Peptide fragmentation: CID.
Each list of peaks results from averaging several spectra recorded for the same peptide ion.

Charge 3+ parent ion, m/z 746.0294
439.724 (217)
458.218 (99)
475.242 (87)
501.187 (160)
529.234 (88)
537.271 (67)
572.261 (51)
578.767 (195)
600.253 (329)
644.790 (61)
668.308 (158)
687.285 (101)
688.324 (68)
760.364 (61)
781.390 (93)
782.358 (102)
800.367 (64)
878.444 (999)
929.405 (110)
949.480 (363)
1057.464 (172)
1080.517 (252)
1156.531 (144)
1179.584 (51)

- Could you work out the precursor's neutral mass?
  2235.066 Da, found by subtracting 1.00728 from the m/z and multiplying the difference by 3.

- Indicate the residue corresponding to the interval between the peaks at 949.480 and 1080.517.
  The spacing comes out at 131.037. That corresponds to methionine (M), residue mass 131.040.

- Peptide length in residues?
  19 residues.

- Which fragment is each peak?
  * 439.724 = y7++
* 458.218 = internal SLEQ
* 475.242 = y8++
* 501.187 = b4+
* 537.271 = y4+
* 572.261 = a5+
* 600.253 = b5+
* 668.308 = y5+
* 687.285 = b6+
* 781.390 = y6+
* 782.358 = b7-H2O+
* 800.367 = b7+
* 878.444 = y7+
* 929.405 = b8+
* 949.480 = y8+
* 1057.464 = b9+
* 1080.517 = y9+
* 1156.531 = b10+
* 1179.584 = y10+

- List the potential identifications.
  DEQQVSLEQVMAPIMQSFR (confidence 0.99)

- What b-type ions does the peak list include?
  b4, b5, b6, b7, b8, b9 and b10.

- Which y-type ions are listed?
  y4, y5, y6, y7, y8, y9 and y10.